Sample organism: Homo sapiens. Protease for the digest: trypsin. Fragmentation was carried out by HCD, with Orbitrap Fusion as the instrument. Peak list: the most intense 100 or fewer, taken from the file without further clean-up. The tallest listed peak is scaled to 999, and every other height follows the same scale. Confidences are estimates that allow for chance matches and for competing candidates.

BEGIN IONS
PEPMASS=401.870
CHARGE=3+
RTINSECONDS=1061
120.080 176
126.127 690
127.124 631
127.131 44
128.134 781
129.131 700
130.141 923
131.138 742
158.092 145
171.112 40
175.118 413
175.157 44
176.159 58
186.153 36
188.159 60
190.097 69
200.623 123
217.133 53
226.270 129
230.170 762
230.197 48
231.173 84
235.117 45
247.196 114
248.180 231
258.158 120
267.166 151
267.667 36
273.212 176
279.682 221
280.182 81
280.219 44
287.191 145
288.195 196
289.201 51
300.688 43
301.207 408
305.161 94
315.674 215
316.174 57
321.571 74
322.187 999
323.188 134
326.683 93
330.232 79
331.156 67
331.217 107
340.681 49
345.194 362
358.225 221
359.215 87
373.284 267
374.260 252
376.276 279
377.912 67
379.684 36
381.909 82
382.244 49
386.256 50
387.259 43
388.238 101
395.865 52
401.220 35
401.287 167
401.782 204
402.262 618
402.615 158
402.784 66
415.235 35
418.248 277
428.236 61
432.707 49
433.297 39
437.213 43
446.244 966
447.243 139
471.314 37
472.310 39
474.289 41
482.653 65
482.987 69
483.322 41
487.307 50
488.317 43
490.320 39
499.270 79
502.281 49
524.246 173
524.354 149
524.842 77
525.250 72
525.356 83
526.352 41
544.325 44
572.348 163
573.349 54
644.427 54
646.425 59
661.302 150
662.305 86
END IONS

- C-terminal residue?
  R, arginine.

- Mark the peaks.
  y(1) (175.12), y(2) (322.19), y(3) (437.21), y(4) (524.25), y(5) (661.30), y(5) 2+ (331.16), y(6) 2+ (379.68), b(1) (345.19), b(2) (446.24), b(4) 2+ (340.68), y(1)-NH3 (158.09), y(2)-NH3 (305.16), b(2)-H2O (428.24), b(6)-H2O 2+ (432.71), a(2) (418.25), prec-H2O 3+ (395.87), F immonium (120.08), cleaved tag (230.17), reporter (126.13), reporter (127.12), reporter (127.13), reporter (128.13), reporter (129.13), reporter (130.14), reporter (131.14), cleaved tag isotope (231.17), y(2) isotope (323.19), b(2) isotope (447.24), y(4) isotope (525.25), y(5) isotope (662.31)

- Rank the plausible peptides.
  1) (+229.16)-DTPHSDFR - secure

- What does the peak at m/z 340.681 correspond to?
  Assignment for m/z 340.681: b(4) 2+, i.e. the first 4 residues (DTPH), charge 2+.

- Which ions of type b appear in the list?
  b1, b2 and b4.